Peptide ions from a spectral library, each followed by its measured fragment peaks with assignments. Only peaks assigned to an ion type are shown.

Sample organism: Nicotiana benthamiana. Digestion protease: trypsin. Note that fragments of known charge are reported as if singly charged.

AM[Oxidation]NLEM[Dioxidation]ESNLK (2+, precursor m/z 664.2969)
```text
[129.10 9] <y1-H2O>
[130.09 5] <y1-NH3>
[147.11 12] <y1>
[155.08 12] <b2-CH4SO>
[200.14 6] <int. NL-CO>
[219.08 42] <b2>
[228.13 4] <int. NL>
[260.20 5] <y2>
[262.09 4] <int. M[Oxidation]N>
[269.12 8] <b3-CH4SO>
[333.12 32] <b3>
[374.24 5] <y3>
[375.17 3] <int. M[Oxidation]NL>
[418.21 9] <a4>
[446.21 9] <b4>
[461.27 13] <y4>
[590.31 9] <y5>
[753.34 29] <y6>
[864.38 9] <y7-H2O>
[865.37 4] <y7-NH3>
[882.39 74] <y7>
[995.47 28] <y8>
[1091.50 2] <y9-H2O>
[1092.49 14] <y9-NH3>
[1109.51 100] <y9>
[1239.52 6] <y10-NH3>
[1256.55 9] <y10>
```
Confidence: fairly high, 90%

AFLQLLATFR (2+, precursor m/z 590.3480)
```text
[101.07 7] <imm. Q>
[120.08 47] <imm. F>
[175.12 16] <y1>
[191.12 65] <a2>
[219.11 66] <b2>
[242.15 34] <int. LQ>
[322.19 6] <y2>
[332.20 17] <b3>
[355.23 7] <int. LQL>
[423.24 15] <y3>
[460.25 6] <b4>
[494.27 46] <y4>
[607.36 74] <y5>
[720.44 100] <y6>
[830.49 27] <y7-H2O>
[831.47 15] <y7-NH3>
[848.50 98] <y7>
[961.58 58] <y8>
```
Confidence: high, 99%

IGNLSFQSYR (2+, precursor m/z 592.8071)
```text
[120.08 10] <imm. F>
[136.08 7] <imm. Y>
[143.12 4] <a2>
[171.11 14] <b2>
[172.07 6] <int. GN>
[173.13 4] <int. LS-CO>
[175.12 10] <y1>
[200.14 12] <int. NL-CO>
[201.12 4] <int. LS>
[228.13 4] <int. NL>
[257.16 2] <a3>
[285.16 42] <b3>
[338.18 4] <y2>
[370.24 10] <a4>
[372.19 2] <int. GNLS>
[398.24 3] <b4>
[425.21 9] <y3>
[468.24 2] <b5-NH3>
[536.25 2] <y4-NH3>
[553.27 15] <y4>
[583.80 2] <prec-H2O^2>
[700.34 39] <y5>
[787.37 100] <y6>
[900.46 26] <y7>
[997.48 3] <y8-NH3>
[1014.50 16] <y8>
[1053.51 1] <y9-H2O>
[1054.49 15] <y9-NH3>
[1071.52 55] <y9>
[1184.60 11] <prec>
```
Confidence: high, 99%

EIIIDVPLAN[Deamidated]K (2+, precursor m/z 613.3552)
```text
[102.05 5] <a1>
[129.10 7] <y1-H2O>
[130.09 3] <y1-NH3>
[147.11 6] <y1>
[183.15 3] <int. PL-CO>
[197.13 13] <int. VP>
[199.18 22] <int. II-CO>
[201.12 3] <int. ID-CO>
[211.14 4] <int. PL>
[215.14 87] <a2>
[225.12 10] <b2-H2O>
[227.18 12] <int. II>
[229.12 6] <int. ID>
[243.13 62] <b2>
[262.14 5] <y2>
[282.18 5] <int. PLA>
[310.21 6] <int. VPL>
[328.19 3] <int. IDV>
[333.18 11] <y3>
[338.21 17] <b3-H2O>
[342.20 13] <int. IID>
[356.22 18] <b3>
[397.21 13] <int. PLAN[Deamidated]>
[425.24 3] <int. IDVP>
[451.29 3] <b4-H2O>
[543.31 87] <y5>
[566.32 4] <b5-H2O>
[642.38 33] <y6>
[757.41 100] <y7>
[852.48 2] <y8-H2O>
[870.49 94] <y8>
[983.58 61] <y9>
```
Confidence: high, 99%